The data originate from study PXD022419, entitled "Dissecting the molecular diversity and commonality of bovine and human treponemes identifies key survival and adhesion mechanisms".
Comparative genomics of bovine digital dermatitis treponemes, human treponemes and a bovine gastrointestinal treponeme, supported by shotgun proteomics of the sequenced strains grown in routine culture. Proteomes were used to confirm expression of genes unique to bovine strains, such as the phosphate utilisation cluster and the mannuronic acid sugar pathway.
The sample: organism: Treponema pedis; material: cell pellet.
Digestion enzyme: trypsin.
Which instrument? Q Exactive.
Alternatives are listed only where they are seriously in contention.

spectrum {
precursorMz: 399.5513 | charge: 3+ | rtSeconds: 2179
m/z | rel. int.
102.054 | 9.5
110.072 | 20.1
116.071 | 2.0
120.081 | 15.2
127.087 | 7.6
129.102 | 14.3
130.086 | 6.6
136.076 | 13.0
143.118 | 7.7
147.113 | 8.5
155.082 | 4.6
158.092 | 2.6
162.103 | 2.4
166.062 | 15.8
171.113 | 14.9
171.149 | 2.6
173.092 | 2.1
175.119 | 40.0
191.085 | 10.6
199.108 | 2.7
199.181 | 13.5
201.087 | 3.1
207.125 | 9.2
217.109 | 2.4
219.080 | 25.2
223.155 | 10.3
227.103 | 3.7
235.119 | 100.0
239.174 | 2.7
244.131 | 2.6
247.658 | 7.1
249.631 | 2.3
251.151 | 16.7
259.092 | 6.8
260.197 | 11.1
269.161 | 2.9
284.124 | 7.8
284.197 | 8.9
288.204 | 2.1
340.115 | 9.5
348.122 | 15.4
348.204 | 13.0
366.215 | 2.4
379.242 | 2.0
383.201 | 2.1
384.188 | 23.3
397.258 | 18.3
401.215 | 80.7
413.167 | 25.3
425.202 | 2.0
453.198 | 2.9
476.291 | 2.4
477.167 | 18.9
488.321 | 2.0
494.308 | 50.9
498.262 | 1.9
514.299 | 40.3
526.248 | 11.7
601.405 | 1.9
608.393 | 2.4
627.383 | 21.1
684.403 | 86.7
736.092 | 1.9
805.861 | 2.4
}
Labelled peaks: y1 147.113, y2 260.197, y3 397.258, y4 494.308, y4++ 247.658, b2 219.080, b3 348.122, b4 477.167, y1-H2O 129.102, y1-NH3 130.086, y3-H2O 379.242, b2-CH4SO 155.082, b3-CH4SO 284.124, b4-CH4SO 413.167, b5-CH4SO 526.248, a2 191.085, int. IPH 348.204, imm. E 102.054, imm. H 110.072
Leading candidate: M[+15.9949]AEEIIPHLK
Estimated probability: 0.99
PTMs: oxidation on M1
Formula: C53H89N13O16S
Precursor error: +4.2 ppm
Protein: Betaine reductase complex component B subunitgamma (TPE_0062, S5ZRD6)
Observed mass: 1195.632 Da
Likely also present: LGIIPER, charge 2, m/z 399.25; its peaks: b2 171.113, y1 175.119, b3 284.197, y3 401.215, y4 514.299, y5 627.383, y6 684.403